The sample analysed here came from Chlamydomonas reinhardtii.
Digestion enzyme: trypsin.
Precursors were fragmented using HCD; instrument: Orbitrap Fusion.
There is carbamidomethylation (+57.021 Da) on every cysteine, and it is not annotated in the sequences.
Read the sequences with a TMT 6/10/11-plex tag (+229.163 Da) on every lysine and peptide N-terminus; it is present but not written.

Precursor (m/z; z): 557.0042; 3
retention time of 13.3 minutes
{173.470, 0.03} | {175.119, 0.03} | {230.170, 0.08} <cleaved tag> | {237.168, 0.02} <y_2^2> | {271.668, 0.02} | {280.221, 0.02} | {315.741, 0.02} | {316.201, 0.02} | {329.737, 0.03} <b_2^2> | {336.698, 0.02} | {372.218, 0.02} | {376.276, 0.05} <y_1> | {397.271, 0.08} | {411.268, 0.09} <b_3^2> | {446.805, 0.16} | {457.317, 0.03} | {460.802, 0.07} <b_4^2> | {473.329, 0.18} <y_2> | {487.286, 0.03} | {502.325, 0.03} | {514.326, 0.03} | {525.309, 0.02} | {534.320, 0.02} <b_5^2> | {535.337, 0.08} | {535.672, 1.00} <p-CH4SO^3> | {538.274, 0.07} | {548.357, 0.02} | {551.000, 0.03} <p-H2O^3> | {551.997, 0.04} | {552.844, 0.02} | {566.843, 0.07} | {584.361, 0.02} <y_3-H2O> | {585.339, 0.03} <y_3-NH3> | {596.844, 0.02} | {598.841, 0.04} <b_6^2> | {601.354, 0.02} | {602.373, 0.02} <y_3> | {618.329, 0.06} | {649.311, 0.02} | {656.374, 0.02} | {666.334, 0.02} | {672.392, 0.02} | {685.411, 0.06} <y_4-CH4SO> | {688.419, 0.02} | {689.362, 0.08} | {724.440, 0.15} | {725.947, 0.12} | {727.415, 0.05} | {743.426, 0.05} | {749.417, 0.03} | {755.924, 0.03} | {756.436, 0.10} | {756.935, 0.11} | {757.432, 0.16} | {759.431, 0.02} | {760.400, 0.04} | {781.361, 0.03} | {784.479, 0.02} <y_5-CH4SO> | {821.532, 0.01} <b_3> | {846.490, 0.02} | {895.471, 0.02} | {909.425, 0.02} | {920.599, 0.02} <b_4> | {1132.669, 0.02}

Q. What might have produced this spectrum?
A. KAYVM(ox)EPK
Confidence: 99%